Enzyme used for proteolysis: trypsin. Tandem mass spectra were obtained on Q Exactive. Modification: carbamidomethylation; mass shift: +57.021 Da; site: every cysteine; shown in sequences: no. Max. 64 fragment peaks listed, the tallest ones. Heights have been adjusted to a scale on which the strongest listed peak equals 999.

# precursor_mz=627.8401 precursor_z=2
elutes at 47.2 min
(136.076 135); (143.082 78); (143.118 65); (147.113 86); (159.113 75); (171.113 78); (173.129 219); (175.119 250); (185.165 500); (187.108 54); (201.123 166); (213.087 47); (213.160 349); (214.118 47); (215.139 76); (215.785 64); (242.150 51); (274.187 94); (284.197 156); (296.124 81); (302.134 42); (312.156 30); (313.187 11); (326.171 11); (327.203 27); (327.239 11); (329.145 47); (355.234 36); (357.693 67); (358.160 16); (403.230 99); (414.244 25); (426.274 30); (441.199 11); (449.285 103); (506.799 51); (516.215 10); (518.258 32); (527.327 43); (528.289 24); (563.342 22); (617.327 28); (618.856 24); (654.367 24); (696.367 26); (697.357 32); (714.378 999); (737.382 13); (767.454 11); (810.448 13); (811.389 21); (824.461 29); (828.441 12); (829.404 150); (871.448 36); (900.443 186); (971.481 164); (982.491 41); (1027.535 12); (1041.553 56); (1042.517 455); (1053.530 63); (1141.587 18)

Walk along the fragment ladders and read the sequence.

Given a precursor m/z of 627.8401 and a charge of 2+, the neutral mass equals 1253.666 Da.

Here is the y series, read from the C-terminus and starting from water plus a proton (19.018):
y1 175.119: +156.101 = R
y2 274.187: +99.068 = V
y3 403.230: +129.043 = E
y4 518.258: +115.028 = D
y5 617.327: +99.069 = V
y6 714.378: +97.051 = P
y7 829.404: +115.026 = D
y8 900.443: +71.039 = A
y9 971.481: +71.038 = A
y10 1042.517: +71.036 = A
y11 1141.587: +99.070 = V
Subtract the last y ion from the whole peptide (MH+): 113.09 = L/I

The b series is read from the N-terminus and starts from a proton (1.007):
b2 213.160: +212.153 = possibly L/I + V
b3 284.197: +71.037 = A
b4 355.234: +71.037 = A
b5 426.274: +71.040 = A

The peptide assignment is LVAAADPVDEVR, for which the calculated mass is 1253.662 Da. The steps do not tell L from I, so the letters chosen there are not shown by the ladders.

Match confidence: confident, 99%
Assigned peaks: y1 at 175.12; y2 at 274.19; y3 at 403.23; y4 at 518.26; y5 at 617.33; y6 at 714.38; y6++ at 357.69; y7 at 829.40; y8 at 900.44; y9 at 971.48; y10 at 1042.52; y11 at 1141.59; b2 at 213.16; b3 at 284.20; b4 at 355.23; b5 at 426.27; y6-H2O at 696.37; y6-NH3 at 697.36; y7-H2O at 811.39; a2 at 185.17; a4 at 327.24; internal AA at 143.08; internal VA-CO at 143.12; internal VA at 171.11; internal DP at 213.09; internal AAA at 214.12; internal VAA at 242.15; internal DPV at 312.16; internal VAAA at 313.19; internal AAAD at 329.15; internal PVDE at 441.20